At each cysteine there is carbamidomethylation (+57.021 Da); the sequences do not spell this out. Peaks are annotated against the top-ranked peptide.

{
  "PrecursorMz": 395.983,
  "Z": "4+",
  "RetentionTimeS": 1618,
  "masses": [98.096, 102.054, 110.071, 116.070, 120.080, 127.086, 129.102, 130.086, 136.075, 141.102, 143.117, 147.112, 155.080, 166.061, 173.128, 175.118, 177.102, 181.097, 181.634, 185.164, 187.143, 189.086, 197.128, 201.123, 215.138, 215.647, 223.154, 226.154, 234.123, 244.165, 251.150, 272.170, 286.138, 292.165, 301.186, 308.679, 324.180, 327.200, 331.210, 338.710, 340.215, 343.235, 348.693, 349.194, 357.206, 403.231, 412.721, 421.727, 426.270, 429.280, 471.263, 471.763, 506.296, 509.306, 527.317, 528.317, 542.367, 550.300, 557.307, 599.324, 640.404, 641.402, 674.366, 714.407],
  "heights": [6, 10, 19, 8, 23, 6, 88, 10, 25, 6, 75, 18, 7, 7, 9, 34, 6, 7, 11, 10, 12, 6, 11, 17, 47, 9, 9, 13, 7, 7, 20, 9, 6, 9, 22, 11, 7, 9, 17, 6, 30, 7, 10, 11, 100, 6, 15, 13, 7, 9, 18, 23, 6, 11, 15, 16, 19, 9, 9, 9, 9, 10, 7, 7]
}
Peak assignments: 102.05 -> imm. E | 175.12 -> y1 | 215.65 -> y3++ | 226.15 -> b2 | 286.14 -> int. GEV | 308.68 -> y5++ | 327.20 -> b3 | 348.69 -> y6-NH3++ | 357.21 -> y6++ | 412.72 -> y7-H2O++ | 421.73 -> y7++ | 426.27 -> b4 | 471.26 -> y8++ | 509.31 -> b5-H2O | 527.32 -> b5 | 599.32 -> y5-NH3 | 640.40 -> b6
Peptide: KPTVTIVEPGEVRR
Posterior probability: 99%
Protein's organism: Mus musculus; Measured neutral mass: 1579.903 Da; Order not fixed by the main ion series: K1-P2, G10-E11, V12-R13

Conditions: The sample under study is from Mus musculus. Conditions of this sample: material: keratinocytes; genotype: Cre-inducible TurboID-MAP3K1 transgenic. Proteolytic enzyme: trypsin. MS2 spectra: HCD, acquired on Orbitrap Eclipse.